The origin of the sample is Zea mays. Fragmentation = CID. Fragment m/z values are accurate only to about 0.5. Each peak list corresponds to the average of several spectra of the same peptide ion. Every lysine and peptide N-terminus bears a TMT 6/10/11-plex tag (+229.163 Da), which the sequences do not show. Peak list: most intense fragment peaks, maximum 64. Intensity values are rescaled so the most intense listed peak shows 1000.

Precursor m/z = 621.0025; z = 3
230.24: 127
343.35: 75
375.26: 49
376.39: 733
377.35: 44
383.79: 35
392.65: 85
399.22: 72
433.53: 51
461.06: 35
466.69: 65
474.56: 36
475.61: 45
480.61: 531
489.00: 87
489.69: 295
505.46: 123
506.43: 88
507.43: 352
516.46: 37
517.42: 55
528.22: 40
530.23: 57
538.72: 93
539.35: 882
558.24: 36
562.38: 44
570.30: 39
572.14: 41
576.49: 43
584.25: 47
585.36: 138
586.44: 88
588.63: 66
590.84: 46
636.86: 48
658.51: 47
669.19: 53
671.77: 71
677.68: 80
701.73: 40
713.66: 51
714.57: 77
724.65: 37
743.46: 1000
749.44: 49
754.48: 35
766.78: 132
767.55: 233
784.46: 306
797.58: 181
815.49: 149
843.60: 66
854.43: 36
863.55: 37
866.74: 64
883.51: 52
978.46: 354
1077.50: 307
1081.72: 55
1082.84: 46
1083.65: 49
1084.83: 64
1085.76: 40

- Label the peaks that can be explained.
  y1 = 376.39 | y2 = 507.43 | y4 = 784.46 | y4^2+ = 392.65 | y5 = 883.51 | b3 = 585.36 | b4 = 714.57 | b5 = 815.49 | b6 = 978.46 | b6^2+ = 489.69 | b7 = 1077.50 | b7^2+ = 539.35 | b9^2+ = 677.68 | b10^2+ = 743.46 | y4-17 = 767.55 | b5-18 = 797.58 | y1 iso1 = 377.35

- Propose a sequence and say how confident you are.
  1. NQLETYVYNMK	secure, 99%